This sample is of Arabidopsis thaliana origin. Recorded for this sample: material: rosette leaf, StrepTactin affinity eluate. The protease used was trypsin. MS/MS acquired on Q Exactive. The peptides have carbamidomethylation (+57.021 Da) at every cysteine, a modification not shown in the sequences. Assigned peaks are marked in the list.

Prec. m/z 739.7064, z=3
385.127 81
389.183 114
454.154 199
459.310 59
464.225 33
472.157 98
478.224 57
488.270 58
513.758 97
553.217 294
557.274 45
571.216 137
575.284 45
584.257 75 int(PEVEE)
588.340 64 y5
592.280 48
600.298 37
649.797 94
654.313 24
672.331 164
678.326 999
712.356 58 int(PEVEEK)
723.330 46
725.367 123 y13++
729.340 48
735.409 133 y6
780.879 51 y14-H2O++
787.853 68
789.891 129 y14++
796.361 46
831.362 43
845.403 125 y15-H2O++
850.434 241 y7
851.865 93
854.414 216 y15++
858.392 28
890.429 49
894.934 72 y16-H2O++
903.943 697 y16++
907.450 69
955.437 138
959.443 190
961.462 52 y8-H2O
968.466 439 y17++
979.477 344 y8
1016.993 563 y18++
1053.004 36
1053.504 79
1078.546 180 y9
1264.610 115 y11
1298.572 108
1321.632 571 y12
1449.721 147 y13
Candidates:
- IAPEVEEKGGEVEDFEQLAK - secure
PTMs: none
Precursor mass error: +5.6 ppm
Share of listed intensity explained: 54%
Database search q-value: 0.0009
Observed mass: 2216.097 Da
Specificity: one end was not made by the enzyme
Stretches of unproven order: I1-A2, G10-E11, E16-K20